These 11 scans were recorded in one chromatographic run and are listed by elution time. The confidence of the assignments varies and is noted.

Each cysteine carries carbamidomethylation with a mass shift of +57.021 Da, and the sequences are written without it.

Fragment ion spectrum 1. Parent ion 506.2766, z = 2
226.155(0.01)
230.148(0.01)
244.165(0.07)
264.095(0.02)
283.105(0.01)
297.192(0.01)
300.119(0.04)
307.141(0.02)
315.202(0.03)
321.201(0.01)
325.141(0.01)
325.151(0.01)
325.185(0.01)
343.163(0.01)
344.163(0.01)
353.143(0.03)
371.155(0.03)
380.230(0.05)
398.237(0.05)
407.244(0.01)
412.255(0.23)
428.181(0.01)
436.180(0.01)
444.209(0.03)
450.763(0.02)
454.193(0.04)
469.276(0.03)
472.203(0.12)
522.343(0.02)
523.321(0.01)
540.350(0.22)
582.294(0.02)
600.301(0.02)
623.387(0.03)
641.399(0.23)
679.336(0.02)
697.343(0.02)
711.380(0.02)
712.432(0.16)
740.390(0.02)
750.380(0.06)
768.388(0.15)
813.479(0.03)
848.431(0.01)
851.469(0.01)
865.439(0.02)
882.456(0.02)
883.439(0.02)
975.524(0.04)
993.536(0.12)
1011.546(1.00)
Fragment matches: no ion series assigned
Possible identities: not identified
Neutral mass: 1010.539 Da

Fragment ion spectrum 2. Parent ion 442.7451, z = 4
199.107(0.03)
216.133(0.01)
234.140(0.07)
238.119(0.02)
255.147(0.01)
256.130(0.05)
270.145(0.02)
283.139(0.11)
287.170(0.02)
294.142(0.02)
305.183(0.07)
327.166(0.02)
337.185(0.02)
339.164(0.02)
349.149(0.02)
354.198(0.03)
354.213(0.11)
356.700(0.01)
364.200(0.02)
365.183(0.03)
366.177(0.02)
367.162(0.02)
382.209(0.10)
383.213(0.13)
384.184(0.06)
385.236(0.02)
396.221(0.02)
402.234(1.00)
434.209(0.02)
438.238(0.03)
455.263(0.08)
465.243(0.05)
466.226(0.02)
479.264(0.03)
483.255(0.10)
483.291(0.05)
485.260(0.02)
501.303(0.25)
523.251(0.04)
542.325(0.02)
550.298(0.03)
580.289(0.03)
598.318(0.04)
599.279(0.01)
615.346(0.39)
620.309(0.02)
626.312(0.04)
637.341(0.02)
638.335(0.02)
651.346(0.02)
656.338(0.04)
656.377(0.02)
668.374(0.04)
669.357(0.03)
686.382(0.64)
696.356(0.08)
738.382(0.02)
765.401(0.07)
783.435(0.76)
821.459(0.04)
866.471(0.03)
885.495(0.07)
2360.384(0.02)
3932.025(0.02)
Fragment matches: no ion series assigned
Possible identities: no confident match
Neutral mass: 1766.951 Da

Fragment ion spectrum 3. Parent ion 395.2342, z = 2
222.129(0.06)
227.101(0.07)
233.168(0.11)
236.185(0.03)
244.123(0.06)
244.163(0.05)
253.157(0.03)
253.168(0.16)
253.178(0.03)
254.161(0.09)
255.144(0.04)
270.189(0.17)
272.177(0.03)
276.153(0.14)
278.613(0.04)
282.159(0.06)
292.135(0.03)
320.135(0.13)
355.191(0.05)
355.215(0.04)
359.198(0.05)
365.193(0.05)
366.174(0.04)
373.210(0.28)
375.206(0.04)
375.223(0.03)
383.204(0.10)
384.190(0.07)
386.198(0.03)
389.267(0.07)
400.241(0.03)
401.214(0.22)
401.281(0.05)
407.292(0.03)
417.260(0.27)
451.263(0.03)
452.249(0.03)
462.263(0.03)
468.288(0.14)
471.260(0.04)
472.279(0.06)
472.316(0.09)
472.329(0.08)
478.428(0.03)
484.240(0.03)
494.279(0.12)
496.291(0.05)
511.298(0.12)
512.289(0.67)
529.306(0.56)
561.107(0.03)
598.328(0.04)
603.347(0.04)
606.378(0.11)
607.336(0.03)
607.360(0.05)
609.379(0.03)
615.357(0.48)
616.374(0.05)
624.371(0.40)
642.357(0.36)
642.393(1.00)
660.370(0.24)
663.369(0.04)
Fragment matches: no ion series assigned
Possible identities: none found
Neutral mass: 788.454 Da

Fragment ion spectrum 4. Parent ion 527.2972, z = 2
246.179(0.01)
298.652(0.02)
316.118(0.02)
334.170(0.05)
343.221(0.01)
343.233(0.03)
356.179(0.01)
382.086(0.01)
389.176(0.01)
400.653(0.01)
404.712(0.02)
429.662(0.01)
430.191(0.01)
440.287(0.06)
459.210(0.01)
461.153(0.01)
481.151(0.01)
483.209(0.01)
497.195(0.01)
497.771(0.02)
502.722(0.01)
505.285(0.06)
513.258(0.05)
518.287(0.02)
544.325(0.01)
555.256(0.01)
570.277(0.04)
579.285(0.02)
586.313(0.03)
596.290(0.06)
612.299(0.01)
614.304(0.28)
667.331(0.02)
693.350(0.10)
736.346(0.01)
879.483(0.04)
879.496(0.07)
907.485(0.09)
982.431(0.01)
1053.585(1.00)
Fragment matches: no ion series assigned
Possible identities: not identified
Neutral mass: 1052.580 Da

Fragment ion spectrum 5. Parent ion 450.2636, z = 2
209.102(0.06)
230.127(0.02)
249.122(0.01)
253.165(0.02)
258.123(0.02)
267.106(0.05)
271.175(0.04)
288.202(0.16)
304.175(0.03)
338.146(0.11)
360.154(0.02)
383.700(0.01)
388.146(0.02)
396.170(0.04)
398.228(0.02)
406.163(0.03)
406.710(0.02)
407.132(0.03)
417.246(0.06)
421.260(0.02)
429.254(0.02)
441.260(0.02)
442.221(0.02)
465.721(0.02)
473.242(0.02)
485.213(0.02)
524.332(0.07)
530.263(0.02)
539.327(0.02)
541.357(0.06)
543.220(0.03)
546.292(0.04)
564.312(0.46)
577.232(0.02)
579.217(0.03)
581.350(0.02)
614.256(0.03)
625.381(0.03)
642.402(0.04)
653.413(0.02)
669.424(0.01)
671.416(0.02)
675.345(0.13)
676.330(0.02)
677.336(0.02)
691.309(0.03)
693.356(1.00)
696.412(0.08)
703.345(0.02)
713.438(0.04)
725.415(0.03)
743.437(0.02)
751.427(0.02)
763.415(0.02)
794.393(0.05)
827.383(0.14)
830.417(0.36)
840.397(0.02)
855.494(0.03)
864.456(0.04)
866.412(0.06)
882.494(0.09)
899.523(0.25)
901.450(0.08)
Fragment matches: 899.523 [precursor], 696.412 [y6-NH3], 524.332 [y4-NH3], 541.357 [y4], 713.438 [y6], 642.402 [y5], 725.415 [b6], 625.381 [y5-NH3], 258.123 [b2], 230.127 [a2], 441.260 [precursor-H2O++]
Possible identities:
- WATPIRR (0.70)
Neutral mass: 898.513 Da
Probable second peptide in the scan: AHEFELR [z=2] - 209.102 [b2], 288.202 [y2], 338.146 [b3], 417.246 [y3], 485.213 [b4], 564.312 [y4], 614.256 [b5], 693.356 [y5], 830.417 [y6]

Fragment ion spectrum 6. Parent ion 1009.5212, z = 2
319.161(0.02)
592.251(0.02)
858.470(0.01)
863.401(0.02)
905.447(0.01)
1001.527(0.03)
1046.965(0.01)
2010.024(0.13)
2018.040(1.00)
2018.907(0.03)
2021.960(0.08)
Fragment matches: no ion series assigned
Possible identities: not identified
Neutral mass: 2017.028 Da

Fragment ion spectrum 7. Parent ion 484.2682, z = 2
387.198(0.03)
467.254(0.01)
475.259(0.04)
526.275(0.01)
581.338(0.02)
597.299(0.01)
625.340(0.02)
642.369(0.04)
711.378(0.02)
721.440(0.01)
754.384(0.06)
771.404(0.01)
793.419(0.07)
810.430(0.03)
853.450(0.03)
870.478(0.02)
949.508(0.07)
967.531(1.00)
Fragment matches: no ion series assigned
Possible identities: unknown
Neutral mass: 966.522 Da

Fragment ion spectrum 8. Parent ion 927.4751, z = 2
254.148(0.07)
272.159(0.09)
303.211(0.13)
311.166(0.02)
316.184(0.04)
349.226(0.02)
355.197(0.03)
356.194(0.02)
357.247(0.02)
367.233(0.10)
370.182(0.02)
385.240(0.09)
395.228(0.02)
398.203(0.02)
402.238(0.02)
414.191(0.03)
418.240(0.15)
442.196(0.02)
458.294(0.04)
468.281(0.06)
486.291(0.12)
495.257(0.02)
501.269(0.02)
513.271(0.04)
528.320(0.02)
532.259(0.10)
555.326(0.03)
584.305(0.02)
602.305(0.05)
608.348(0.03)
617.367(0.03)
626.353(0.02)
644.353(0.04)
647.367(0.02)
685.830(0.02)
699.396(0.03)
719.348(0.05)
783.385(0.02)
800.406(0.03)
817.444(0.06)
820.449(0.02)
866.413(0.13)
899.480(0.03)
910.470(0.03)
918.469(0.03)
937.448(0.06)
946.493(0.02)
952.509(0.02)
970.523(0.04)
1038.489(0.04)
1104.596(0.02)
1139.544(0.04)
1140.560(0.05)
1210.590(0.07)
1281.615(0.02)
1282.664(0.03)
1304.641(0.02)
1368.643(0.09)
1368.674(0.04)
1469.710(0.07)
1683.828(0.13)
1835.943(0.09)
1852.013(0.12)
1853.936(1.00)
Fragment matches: no ion series assigned
Possible identities: no reliable match
Neutral mass: 1852.936 Da

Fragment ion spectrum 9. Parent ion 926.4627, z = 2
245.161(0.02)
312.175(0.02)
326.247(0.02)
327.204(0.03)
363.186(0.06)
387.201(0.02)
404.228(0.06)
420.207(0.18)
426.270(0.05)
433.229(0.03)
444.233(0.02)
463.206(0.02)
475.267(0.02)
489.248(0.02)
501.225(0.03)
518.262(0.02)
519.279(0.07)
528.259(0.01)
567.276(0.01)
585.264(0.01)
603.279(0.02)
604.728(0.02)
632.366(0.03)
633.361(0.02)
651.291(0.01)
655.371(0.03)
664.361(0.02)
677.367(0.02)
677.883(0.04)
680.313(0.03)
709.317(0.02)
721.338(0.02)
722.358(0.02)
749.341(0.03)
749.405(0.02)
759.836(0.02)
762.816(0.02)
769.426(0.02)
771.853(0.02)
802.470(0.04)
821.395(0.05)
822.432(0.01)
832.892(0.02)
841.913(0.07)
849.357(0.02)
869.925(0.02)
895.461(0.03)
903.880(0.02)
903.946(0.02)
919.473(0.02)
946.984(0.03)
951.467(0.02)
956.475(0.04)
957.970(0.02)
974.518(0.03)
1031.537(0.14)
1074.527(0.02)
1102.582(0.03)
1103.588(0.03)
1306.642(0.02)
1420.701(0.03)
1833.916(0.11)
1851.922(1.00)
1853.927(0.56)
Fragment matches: no ion series assigned
Possible identities: no reliable match
Neutral mass: 1850.911 Da

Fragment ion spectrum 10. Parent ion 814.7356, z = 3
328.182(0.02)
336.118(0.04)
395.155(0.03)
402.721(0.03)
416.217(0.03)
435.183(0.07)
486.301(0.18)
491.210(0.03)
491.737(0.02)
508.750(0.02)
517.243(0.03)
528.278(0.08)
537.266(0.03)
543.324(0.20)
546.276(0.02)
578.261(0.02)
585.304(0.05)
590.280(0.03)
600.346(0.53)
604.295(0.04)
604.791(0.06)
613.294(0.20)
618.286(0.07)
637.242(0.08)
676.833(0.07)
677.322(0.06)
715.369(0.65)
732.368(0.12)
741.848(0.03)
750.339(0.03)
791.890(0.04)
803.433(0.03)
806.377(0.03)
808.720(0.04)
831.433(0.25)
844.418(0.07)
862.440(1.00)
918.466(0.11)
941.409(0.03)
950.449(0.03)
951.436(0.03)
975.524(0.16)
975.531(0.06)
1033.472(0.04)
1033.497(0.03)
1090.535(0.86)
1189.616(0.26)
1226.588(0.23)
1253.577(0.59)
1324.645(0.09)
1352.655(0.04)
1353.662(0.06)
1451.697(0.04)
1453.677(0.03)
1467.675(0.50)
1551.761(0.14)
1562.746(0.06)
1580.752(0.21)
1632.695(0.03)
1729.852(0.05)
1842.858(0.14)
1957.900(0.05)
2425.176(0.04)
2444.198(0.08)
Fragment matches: no ion series assigned
Possible identities: unknown
Neutral mass: 2441.185 Da

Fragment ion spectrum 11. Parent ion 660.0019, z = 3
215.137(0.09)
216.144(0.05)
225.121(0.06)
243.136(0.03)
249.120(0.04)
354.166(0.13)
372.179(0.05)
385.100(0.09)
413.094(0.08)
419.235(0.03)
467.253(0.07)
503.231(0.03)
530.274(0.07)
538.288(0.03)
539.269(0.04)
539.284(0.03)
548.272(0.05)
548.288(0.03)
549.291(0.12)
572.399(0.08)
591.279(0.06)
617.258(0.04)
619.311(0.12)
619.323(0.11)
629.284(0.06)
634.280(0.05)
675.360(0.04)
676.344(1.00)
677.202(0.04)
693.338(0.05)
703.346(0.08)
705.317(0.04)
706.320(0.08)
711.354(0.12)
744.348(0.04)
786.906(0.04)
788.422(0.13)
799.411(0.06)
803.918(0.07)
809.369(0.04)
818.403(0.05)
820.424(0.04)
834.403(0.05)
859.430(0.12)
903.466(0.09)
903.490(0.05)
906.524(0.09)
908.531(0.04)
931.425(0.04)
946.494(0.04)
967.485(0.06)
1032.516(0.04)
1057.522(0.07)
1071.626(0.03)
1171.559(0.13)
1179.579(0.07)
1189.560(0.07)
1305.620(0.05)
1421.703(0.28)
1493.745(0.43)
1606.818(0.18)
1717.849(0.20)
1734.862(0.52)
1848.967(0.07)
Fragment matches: no ion series assigned
Possible identities: none found
Neutral mass: 1976.984 Da

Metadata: Taxonomy: Caulobacter vibrioides NA1000. Enzyme used for proteolysis: trypsin. MS/MS acquired on timsTOF Pro.